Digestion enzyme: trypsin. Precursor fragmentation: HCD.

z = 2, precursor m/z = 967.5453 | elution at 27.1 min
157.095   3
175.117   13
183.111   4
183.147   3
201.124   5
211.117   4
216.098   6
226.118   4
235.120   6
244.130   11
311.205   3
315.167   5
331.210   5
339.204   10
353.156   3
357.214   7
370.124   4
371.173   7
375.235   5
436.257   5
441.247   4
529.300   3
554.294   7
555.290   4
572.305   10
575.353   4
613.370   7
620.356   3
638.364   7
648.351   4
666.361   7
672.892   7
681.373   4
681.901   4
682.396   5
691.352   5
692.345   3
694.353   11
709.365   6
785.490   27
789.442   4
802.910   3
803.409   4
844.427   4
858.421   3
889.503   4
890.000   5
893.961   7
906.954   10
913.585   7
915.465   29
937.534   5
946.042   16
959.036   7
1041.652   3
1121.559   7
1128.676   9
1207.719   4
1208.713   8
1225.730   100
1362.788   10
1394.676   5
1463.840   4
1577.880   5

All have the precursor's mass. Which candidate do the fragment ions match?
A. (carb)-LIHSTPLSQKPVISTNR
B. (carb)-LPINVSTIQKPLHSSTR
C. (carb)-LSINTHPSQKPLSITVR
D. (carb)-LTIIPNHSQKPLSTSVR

C
Ion types: b and y; matched: 4 for A, 3 for B, 20 for C and 3 for D.

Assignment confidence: confident
Ion assignments: 175.12 y(1), 375.24 y(3), 575.35 y(5), 785.49 y(7), 913.59 y(8), 1041.65 y(9), 1128.68 y(10), 1225.73 y(11), 613.37 y(11)^2+, 1362.79 y(12), 681.90 y(12)^2+, 1463.84 y(13), 1577.88 y(14), 789.44 y(14)^2+, 889.50 y(16)^2+, 157.10 b(1), 244.13 b(2), 357.21 b(3), 572.31 b(5), 709.37 b(6), 1207.72 y(11)-H2O, 1208.71 y(11)-NH3, 672.89 y(12)-H2O^2+, 226.12 b(2)-H2O, 339.20 b(3)-H2O, 554.29 b(5)-H2O, 691.35 b(6)-H2O, 692.35 b(6)-NH3, 681.37 a(6), 959.04 parent-NH3^2+, 201.12 int SI, 216.10 int NT, 235.12 int HP, 315.17 int SIN, 353.16 int NTH, 441.25 int PSQK, 890.00 y(16)^2+ iso1